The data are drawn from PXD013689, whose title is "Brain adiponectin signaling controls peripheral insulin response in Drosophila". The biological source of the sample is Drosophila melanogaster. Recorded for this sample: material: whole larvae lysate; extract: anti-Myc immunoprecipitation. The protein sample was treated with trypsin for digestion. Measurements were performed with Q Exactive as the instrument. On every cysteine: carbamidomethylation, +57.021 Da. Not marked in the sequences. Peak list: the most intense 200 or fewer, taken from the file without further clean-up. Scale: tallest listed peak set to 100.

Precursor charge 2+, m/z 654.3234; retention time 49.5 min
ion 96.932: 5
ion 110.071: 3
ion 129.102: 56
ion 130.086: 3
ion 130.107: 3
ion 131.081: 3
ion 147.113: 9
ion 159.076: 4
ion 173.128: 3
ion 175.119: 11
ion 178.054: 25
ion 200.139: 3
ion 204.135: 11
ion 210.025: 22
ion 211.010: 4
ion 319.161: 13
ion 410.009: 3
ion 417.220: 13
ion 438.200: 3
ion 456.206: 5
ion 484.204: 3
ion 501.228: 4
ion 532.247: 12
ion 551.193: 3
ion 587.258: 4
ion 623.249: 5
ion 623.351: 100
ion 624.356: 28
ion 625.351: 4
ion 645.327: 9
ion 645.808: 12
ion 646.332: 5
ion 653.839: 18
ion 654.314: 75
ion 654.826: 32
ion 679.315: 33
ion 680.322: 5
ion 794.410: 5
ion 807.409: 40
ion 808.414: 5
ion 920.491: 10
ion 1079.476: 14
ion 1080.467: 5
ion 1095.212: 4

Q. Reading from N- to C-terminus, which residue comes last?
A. Arginine, i.e. R.

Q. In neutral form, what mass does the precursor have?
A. 1306.632 Da, i.e. (m/z − 1.00728) × 2.

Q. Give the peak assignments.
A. a(2) (131.081) | b(2) (159.076) | y(1) (175.119) | y(3) (417.220) | b(5)-17 (484.204) | b(5) (501.228) | y(4) (532.247) | precursor-17^2+ (645.808) | y(5) (679.315) | y(5) isotope (680.322) | y(6) (807.409) | y(6) isotope (808.414) | y(7) (920.491)

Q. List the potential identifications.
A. GTDNLKFDNQR, probability 99%

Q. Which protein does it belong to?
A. Bent, isoform F (bt, D1YSG0), residues 2341 to 2351 (not unique: other genes encoding it, 1).

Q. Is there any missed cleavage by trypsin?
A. 1 missed: after K6.

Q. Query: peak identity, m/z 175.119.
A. m/z: 175.119 | Ion: y(1) | Description: the last residue (R), charge 1+

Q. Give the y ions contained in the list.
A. y1, y3, y4, y5, y6 and y7.